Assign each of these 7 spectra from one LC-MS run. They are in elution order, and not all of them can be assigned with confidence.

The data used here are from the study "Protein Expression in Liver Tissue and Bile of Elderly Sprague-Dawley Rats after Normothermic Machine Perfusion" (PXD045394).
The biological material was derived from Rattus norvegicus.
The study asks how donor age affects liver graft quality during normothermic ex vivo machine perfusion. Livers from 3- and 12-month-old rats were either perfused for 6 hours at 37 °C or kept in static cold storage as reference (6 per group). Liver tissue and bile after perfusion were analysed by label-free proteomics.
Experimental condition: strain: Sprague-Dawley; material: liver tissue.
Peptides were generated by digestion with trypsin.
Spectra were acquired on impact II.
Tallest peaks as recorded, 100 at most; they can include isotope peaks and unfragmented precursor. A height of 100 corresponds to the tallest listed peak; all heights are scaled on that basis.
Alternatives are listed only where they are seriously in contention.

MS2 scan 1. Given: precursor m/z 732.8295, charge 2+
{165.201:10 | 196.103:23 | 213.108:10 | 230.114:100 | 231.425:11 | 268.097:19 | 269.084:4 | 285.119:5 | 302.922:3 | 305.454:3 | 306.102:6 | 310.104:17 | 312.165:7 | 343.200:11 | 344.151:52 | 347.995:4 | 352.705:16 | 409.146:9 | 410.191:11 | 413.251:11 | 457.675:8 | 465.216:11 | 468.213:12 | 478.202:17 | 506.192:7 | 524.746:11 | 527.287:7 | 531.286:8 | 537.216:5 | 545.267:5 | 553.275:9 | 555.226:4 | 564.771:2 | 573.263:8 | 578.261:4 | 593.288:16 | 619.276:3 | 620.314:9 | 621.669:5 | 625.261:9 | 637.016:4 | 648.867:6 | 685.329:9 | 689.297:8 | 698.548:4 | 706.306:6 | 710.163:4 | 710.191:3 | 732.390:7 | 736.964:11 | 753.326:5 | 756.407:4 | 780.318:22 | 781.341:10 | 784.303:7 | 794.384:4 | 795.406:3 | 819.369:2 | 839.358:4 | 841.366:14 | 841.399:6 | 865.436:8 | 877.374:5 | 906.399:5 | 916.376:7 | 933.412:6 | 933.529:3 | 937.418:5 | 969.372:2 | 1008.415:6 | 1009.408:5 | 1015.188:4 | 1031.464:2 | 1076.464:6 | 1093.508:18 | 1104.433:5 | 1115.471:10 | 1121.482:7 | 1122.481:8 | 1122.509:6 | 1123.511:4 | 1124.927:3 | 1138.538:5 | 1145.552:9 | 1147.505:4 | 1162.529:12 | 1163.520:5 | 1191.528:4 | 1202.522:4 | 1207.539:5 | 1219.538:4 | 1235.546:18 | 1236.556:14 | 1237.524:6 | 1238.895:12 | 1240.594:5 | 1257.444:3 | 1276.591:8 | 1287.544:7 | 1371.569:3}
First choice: STNPQDHPMINPN [almost certain]
Modifications: none
Precursor mass error: -1.3 ppm
Interpreted peaks:
230.114: y2+
344.151: y3+
685.329: y6+
937.418: y8+
1162.529: y10+
1276.591: y11+
780.318: b7+
877.374: b8+
1008.415: b9+
1121.482: b10+
1235.546: b11+
573.263: y10-NH3++
285.119: b3-H2O+
625.261: b6-H2O+
1093.508: a10+
478.202: internal PQDH
553.275: internal PMINP
1122.481: b10+ isotope
1236.556: b11+ isotope

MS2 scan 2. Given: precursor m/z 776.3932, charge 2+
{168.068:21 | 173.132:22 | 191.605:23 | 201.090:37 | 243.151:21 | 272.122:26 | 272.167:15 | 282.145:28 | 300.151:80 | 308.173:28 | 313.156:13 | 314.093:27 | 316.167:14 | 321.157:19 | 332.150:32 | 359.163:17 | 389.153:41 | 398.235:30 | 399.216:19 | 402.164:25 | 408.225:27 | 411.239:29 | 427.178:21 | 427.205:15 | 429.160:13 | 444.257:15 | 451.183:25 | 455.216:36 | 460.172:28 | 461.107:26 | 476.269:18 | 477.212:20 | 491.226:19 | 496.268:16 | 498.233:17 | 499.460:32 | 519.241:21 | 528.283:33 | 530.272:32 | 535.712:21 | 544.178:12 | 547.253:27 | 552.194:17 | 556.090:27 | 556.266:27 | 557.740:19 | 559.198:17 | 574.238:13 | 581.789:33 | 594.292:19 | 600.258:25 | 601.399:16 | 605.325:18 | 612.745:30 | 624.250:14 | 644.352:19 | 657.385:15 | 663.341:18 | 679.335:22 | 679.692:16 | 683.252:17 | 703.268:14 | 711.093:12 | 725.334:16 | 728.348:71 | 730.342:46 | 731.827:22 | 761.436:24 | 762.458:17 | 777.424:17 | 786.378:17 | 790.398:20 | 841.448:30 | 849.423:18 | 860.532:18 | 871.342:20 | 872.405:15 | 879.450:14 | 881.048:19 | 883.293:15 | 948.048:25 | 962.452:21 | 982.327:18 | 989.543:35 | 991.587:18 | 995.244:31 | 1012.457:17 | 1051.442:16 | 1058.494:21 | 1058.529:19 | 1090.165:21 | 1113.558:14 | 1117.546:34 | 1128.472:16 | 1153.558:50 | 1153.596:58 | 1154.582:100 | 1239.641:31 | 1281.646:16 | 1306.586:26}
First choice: not identified

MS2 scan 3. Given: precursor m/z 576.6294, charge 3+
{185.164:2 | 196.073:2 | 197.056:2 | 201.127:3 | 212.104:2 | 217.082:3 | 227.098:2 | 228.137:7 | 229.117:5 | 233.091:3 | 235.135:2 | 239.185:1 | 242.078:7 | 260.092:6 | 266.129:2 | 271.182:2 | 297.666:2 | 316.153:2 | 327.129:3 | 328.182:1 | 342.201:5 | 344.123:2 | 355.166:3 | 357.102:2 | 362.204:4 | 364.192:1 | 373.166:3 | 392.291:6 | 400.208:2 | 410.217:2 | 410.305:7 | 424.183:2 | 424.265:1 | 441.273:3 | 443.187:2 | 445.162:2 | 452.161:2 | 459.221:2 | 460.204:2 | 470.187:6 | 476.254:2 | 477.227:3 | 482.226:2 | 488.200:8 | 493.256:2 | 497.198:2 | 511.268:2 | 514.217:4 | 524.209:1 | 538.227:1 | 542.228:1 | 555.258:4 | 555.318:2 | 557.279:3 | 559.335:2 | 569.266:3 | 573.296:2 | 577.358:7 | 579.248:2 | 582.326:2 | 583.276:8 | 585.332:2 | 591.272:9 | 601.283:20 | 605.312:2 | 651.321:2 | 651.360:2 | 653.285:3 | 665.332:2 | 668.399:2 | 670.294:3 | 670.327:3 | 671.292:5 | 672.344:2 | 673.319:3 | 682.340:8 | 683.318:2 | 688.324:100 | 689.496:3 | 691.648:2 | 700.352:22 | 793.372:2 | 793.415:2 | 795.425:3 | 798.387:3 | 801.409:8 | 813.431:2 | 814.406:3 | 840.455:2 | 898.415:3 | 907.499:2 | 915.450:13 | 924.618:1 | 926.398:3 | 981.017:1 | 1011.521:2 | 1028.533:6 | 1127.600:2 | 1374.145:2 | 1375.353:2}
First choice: DGSIDLVINLPNN[Deamidated]NTK [more likely than not]; DGSIDLVINLPNNN[Deamidated]TK [less likely]; DGSIDLVINLPN[Deamidated]NNTK [less likely]
Source protein: Carbamoyl-phosphate synthase [ammonia], mitochondrial (Cps1, P07756)
Interpreted peaks, assuming the first:
362.204: y3+
477.227: y4+
591.272: y5+
688.324: y6+
801.409: y7+
915.450: y8+
1028.533: y9+
1127.600: y10+
260.092: b3+
373.166: b4+
488.200: b5+
601.283: b6+
700.352: b7+
813.431: b8+
459.221: y4-H2O+
460.204: y4-NH3+
670.327: y6-H2O+
671.292: y6-NH3+
898.415: y8-NH3+
1011.521: y9-NH3+
242.078: b3-H2O+
355.166: b4-H2O+
470.187: b5-H2O+
583.276: b6-H2O+
682.340: b7-H2O+
795.425: b8-H2O+
212.104: internal PN
229.117: internal ID
327.129: internal PNN[Deamidated]
342.201: internal IDL

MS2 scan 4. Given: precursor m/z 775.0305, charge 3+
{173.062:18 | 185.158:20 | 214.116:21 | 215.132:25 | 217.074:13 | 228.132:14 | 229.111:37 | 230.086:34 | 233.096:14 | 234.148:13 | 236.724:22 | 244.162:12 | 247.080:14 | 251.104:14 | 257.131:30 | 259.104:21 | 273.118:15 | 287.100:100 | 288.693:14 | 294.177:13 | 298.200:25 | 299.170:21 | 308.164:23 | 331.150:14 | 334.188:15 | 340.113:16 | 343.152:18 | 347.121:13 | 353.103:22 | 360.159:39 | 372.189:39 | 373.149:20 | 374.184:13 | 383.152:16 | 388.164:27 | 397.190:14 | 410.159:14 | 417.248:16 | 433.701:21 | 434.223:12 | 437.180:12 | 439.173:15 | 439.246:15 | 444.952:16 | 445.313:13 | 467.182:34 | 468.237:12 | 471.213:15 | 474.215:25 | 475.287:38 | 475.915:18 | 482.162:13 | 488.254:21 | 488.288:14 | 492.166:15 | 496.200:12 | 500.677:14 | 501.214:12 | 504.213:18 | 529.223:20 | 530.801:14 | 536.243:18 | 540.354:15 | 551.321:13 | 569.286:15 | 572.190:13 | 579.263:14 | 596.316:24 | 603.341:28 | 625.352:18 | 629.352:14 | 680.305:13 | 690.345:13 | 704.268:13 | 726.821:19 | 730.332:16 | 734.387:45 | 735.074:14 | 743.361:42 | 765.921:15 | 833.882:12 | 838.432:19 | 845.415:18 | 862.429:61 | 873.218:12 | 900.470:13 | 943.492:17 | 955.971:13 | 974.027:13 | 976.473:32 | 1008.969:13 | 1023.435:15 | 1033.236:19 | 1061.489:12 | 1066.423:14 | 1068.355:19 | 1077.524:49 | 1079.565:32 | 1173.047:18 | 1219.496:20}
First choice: GN[Deamidated]NIEITLGSDMTNQMQQLSK [more likely than not]; GNN[Deamidated]IEITLGSDMTNQMQQLSK [less likely]
Interpreted peaks, assuming the first:
234.148: y2+
475.287: y4+
603.341: y5+
734.387: y6+
862.429: y7+
976.473: y8+
1077.524: y9+
287.100: b3+
529.223: b5+
743.361: b7+
845.415: y7-NH3+
383.152: b4-NH3+
838.432: b8-H2O+
259.104: a3+
388.164: internal QMQ

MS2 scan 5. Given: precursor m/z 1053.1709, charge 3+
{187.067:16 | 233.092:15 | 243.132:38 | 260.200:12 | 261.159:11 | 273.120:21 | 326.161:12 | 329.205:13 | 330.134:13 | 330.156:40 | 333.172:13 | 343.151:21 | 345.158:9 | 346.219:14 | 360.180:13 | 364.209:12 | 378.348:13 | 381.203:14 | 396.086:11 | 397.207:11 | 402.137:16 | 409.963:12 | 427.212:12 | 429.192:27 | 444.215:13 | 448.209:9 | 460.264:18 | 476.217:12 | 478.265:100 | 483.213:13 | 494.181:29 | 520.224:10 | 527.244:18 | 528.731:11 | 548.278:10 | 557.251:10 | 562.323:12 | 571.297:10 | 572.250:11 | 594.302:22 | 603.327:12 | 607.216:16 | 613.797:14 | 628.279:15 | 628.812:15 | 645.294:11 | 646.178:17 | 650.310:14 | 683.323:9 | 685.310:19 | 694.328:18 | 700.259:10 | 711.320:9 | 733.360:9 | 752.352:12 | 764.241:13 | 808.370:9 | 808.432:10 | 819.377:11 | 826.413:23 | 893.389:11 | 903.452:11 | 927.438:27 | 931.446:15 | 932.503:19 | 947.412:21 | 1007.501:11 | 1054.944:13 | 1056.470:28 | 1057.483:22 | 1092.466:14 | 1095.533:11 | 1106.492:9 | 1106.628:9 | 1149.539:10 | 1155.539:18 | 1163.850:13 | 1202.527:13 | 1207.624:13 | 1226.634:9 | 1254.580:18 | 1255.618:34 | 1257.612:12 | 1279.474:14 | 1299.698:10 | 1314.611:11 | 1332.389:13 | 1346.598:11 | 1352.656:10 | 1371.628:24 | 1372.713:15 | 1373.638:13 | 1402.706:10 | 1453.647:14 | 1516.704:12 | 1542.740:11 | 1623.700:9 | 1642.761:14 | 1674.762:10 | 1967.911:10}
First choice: SFGHPSSVAGEVVFNTGLGGYSEALTDPAYK [highly likely]
Modifications: none
Precursor mass error: -4.2 ppm
Source protein: Carbamoyl-phosphate synthase [ammonia], mitochondrial (Cps1, P07756)
Interpreted peaks:
478.265: y4+
694.328: y6+
1007.501: y9+
1257.612: y11+
1314.611: y12+
1371.628: y13+
1642.761: y16+
429.192: b4+
927.438: b10+
1056.470: b11+
528.731: b11++
1155.539: b12+
1057.483: b11+ isotope

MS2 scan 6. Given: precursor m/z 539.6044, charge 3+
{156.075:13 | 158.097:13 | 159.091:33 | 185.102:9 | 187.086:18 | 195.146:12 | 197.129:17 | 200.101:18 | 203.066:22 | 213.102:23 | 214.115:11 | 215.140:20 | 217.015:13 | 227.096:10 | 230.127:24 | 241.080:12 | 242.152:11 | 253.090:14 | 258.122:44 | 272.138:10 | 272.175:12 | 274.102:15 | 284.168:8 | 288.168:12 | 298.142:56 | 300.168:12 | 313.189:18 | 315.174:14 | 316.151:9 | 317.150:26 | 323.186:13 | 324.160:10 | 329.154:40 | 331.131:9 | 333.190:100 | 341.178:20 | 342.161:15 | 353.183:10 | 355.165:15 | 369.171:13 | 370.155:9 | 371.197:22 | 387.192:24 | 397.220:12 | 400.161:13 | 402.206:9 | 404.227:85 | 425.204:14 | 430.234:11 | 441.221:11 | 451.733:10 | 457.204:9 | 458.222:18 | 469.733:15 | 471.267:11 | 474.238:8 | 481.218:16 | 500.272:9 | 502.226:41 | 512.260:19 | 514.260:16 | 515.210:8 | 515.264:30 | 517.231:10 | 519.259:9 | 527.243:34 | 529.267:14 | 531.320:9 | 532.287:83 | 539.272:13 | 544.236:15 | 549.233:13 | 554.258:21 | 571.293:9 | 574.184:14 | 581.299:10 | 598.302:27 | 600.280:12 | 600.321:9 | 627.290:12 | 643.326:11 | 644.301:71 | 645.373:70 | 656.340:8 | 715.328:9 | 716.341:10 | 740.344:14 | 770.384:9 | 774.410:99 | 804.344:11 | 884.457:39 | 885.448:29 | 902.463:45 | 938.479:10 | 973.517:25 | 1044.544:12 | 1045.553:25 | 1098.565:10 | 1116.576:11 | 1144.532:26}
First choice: DSLWAAAQELQAWK [almost certain]
Modifications: none
Precursor mass error: -5.0 ppm
Source protein: Triokinase/FMN cyclase (Tkfc, Q4KLZ6)
Interpreted peaks:
333.190: y2+
404.227: y3+
532.287: y4+
645.373: y5+
323.186: y5++
774.410: y6+
902.463: y7+
451.733: y7++
973.517: y8+
1044.544: y9+
203.066: b2+
316.151: b3+
502.226: b4+
644.301: b6+
715.328: b7+
515.264: y4-NH3+
884.457: y7-H2O+
885.448: y7-NH3+
514.260: y9-NH3++
1098.565: y10-NH3+
298.142: b3-H2O+
200.101: internal AQ
230.127: internal WA-CO
258.122: internal WA
272.175: internal LW-CO
300.168: internal LW
159.091: W immonium

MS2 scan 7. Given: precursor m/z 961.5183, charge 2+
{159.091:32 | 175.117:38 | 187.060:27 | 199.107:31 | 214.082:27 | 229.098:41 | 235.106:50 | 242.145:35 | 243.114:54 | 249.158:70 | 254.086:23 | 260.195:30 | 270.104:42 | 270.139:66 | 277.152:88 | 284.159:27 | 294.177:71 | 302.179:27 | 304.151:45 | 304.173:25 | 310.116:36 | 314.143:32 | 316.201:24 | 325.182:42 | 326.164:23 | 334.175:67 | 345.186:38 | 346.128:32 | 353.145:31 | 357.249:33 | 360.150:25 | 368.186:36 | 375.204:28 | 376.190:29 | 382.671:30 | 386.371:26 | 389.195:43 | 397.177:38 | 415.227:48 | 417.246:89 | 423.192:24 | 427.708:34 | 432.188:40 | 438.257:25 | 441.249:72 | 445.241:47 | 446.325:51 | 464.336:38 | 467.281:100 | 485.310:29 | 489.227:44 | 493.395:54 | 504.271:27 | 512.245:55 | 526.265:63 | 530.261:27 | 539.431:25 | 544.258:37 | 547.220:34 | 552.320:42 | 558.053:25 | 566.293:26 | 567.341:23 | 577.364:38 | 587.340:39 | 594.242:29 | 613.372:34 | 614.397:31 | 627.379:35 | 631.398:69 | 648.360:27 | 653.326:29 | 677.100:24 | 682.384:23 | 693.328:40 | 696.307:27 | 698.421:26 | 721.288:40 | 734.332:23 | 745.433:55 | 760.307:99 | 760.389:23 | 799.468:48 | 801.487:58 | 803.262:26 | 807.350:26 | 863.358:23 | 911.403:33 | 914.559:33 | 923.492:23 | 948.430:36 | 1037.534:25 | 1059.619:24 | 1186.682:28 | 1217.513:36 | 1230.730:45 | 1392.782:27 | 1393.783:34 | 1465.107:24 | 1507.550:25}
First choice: GGSSGALYGLFLTAAAQPLK [highly likely]
Modifications: none
Precursor mass error: -4.6 ppm
Source protein: Triokinase/FMN cyclase (Tkfc, Q4KLZ6)
Interpreted peaks:
260.195: y2+
357.249: y3+
485.310: y4+
627.379: y6+
698.421: y7+
799.468: y8+
1059.619: y10+
1392.782: y13+
530.261: b7+
693.328: b8+
512.245: b7-H2O+
1393.783: y13+ isotope